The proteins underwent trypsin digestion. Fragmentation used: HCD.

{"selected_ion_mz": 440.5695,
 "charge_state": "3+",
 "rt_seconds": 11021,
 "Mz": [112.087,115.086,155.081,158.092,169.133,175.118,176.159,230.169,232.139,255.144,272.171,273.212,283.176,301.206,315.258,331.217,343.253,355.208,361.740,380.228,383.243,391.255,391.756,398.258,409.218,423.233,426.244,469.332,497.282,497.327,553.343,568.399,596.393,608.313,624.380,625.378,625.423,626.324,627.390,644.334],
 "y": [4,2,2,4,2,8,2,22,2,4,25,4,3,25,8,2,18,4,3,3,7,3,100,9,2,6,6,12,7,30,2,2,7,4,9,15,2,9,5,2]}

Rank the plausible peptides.
(+229.16)-APVVEAAT(+79.97)PR (confident)

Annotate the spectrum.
{"175.12": "y1", "272.17": "y2", "301.21": "b1", "398.26": "b2", "497.33": "b3", "596.39": "b4", "158.09": "y1-17", "255.14": "y2-17", "355.21": "y3-98", "426.24": "y4-98", "497.28": "y5-98", "626.32": "y6-98", "273.21": "a1", "469.33": "a3", "568.40": "a4", "112.09": "imm(R-17)", "230.17": "intact tag"}

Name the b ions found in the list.
b1, b2, b3 and b4.

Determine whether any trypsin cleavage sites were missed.
None were missed.